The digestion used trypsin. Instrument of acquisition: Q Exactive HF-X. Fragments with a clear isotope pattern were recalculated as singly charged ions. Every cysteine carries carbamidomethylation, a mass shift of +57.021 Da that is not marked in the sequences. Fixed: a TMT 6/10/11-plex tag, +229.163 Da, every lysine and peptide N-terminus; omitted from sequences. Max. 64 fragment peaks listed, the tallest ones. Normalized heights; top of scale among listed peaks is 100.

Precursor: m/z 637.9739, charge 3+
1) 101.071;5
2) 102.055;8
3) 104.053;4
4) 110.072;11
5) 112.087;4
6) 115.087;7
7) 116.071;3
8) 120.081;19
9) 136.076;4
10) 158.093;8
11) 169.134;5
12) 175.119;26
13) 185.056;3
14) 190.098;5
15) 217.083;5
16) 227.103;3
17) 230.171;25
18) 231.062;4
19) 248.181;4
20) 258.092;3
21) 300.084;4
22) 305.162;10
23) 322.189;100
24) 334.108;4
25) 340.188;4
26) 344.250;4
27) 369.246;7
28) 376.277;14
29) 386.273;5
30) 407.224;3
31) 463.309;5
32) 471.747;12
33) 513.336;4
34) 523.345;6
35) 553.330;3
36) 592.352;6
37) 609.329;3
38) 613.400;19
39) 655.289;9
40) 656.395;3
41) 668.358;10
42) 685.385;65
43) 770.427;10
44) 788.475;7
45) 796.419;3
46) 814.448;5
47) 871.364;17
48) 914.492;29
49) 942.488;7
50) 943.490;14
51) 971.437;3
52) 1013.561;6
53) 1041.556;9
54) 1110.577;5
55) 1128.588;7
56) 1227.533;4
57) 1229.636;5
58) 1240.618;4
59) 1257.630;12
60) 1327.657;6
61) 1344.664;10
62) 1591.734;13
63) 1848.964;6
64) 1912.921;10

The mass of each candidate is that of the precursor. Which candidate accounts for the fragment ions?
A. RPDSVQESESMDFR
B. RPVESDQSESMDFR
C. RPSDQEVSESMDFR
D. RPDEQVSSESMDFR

C fits best. b and y ions matched to peaks: 11 for A, 9 for B, 14 for C and 9 for D.

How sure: almost certain, 99%
Peak identities: {"y2": 322.19, "b4": 685.39, "a6": 914.49, "y1": 175.12, "intact tag": 230.17, "immonium F": 120.08, "y7": 871.36, "b6^2": 471.75, "b9": 1257.63, "b4-NH3": 668.36, "y2-NH3": 305.16, "b10": 1344.66, "b7": 1041.56, "y5": 655.29, "immonium E": 102.06, "y1-NH3": 158.09, "b6": 942.49, "b8": 1128.59, "a7": 1013.56, "b8-H2O": 1110.58, "internal SE": 217.08, "a9": 1229.64, "immonium Q": 101.07, "b1": 386.27, "immonium R-NH3": 112.09, "immonium M": 104.05, "y10": 1227.53, "internal SMD": 334.11, "b5-NH3": 796.42, "b3-NH3": 553.33, "b5^2": 407.22}